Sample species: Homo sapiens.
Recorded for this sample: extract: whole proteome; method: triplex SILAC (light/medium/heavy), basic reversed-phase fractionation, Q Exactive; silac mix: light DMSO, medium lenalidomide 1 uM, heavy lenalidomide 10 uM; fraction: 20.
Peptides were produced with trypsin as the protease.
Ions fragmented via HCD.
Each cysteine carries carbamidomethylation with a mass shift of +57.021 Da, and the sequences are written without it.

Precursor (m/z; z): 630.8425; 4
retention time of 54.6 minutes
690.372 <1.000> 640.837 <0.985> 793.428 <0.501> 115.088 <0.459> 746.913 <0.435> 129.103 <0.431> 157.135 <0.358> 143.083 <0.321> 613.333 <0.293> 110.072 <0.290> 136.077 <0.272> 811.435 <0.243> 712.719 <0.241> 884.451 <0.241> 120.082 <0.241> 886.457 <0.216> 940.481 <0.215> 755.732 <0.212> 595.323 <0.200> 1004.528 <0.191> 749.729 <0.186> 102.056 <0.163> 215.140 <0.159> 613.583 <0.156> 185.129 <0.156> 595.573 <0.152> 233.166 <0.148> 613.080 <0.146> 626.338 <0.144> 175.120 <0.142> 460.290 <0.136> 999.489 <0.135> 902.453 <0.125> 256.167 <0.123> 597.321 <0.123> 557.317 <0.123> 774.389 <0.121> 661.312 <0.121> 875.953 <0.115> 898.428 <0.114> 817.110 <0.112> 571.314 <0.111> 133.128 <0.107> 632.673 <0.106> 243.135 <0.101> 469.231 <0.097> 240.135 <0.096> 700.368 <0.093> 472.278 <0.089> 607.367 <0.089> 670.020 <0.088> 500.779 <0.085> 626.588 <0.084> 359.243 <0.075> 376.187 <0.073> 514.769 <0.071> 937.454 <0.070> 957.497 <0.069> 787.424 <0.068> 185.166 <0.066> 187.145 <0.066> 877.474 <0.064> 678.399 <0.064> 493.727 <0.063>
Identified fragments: 102.056 immonium E, 115.088 a(2)+, 120.082 immonium F, 143.083 b(2)+, 157.135 AL-CO internal, 175.120 y(1)+, 185.129 AL internal, 187.145 TI-CO internal, 215.140 TI internal, 243.135 LE internal, 256.167 b(3)+, 359.243 y(3)+, 460.290 y(4)+, 514.769 b(9)++, 571.314 b(10)++, 595.323 y(20)++++, 595.573 y(20)++++ isotope, 597.321 y(10)++, 613.080 y(21)++++, 613.333 y(21)++++ isotope, 613.583 y(21)++++ 2nd isotope, 626.338 precursor-H2O++++, 626.588 precursor-NH3++++, 640.837 y(11)++, 670.020 y(17)+++, 678.399 y(6)+, 690.372 y(12)++, 712.719 y(18)+++, 746.913 y(13)++, 755.732 y(19)+++, 793.428 y(20)+++, 811.435 y(14)++, 817.110 y(21)+++, 875.953 y(15)++, 940.481 y(16)++, 957.497 b(17)++, 1004.528 y(17)++
Best candidate: AALEKKEEELVSERTEAFTIAR [99%]
Elemental formula: C109H182N30O38
Calculated monoisotopic mass: 2519.3231 Da
From protein: ATP-binding cassette sub-family D member 1 (ABCD1, P33897)
Protein positions: 368-389
Organism: Homo sapiens
Measured neutral mass: 2519.341 Da